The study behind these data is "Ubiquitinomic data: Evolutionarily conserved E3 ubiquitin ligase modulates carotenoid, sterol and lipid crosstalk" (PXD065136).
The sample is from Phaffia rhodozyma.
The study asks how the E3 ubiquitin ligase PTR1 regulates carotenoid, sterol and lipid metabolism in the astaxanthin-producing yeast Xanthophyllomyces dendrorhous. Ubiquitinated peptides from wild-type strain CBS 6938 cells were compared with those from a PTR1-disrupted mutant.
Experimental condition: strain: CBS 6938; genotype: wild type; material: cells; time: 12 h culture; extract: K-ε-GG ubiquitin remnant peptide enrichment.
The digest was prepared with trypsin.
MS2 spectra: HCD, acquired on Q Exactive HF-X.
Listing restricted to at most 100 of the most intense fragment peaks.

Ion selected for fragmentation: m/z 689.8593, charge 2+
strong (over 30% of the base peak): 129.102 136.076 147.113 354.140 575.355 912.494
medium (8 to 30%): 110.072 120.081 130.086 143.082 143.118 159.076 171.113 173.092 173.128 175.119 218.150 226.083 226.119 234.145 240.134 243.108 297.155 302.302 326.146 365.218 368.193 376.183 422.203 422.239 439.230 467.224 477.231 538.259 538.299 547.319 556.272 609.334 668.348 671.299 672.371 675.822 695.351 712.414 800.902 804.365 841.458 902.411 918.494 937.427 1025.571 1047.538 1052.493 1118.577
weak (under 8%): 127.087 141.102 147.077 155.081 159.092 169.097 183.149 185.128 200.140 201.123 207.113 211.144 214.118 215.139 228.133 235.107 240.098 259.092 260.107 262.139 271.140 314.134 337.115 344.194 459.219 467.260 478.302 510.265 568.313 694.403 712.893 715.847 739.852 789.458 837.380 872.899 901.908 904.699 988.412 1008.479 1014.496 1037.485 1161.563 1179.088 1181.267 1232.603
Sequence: [-17.0265]-QNQLAEHPLFAK (prob. 99%)
PTMs: cyclisation to pyroglutamate on the N-terminus | Error: -0.0 ppm | Intensity explained: 45% | Backbone bonds with an ion: 10 of 11 | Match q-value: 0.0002 | Source protein: Eukaryotic translation initiation factor 3 subunit K (A0A0F7ST64) | Neutral mass: 1377.704 Da | Residues the ladder does not order: Q1-N2
Assigned peaks: 110.072 is immonium H | 120.081 is immonium F | 129.102 is y1-H2O | 130.086 is y1-NH3 | 147.113 is y1 | 200.140 is y2-H2O | 201.123 is y2-NH3 | 218.150 is y2 | 226.083 is b2 | 326.146 is a3 | 337.115 is b3-NH3 | 354.140 is b3 | 365.218 is y3 | 439.230 is a4 | 467.224 is b4 | 478.302 is y4 | 510.265 is a5 | 538.259 is b5 | 568.313 is y10-H2O++ | 575.355 is y5 | 712.414 is y6 | 804.365 is b7 | 841.458 is y7 | 912.494 is y8 | 1014.496 is b9 | 1025.571 is y9 | 1161.563 is b10 | 1232.603 is b11